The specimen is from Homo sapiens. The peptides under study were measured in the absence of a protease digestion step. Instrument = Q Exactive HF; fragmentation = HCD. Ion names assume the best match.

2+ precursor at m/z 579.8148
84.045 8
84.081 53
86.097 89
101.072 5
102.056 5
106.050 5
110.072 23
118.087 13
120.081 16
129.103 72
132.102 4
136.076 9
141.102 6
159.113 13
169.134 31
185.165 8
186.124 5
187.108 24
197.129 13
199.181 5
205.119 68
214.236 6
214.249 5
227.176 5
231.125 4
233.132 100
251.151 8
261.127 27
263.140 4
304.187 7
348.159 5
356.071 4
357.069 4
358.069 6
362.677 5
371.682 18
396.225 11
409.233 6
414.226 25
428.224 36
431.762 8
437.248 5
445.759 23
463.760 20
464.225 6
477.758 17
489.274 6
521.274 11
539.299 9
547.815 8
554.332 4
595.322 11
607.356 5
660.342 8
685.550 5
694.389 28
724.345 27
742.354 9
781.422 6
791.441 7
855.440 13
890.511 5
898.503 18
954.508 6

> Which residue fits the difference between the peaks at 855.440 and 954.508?
Subtraction gives 99.068, which matches the residue mass of valine (V) (99.068).

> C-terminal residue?
Valine (V)

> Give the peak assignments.
84.045  immonium E-H2O
84.081  immonium K-NH3
86.097  immonium L/I
102.056  immonium E
110.072  immonium H
118.087  y1
187.108  y2-H2O
197.129  b2-CH4SO
205.119  y2
233.132  a2
251.151  int(HL)
261.127  b2
304.187  y3
348.159  b3
362.677  b6-H2O^2+
371.682  b6^2+
428.224  b7^2+
437.248  int(HLVS)
477.758  b8^2+
521.274  b9^2+
547.815  p-CH4SO^2+
554.332  y5
724.345  b6-H2O
742.354  b6
791.441  b7-CH4SO
855.440  b7
890.511  b8-CH4SO
898.503  y8
954.508  b8

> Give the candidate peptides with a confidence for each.
M[Oxidation]LSEKHLVSV - 99%

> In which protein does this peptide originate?
BTB/POZ domain-containing protein KCTD3 (KCTD3, Q9Y597), residues 428 to 437.

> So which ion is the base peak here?
Ion a2 is the peak at m/z 233.132: the first 2 residues (ML), charge 1+, minus CO.

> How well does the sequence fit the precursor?
The theoretical m/z is 579.8130, which gives an error of +3.1 ppm.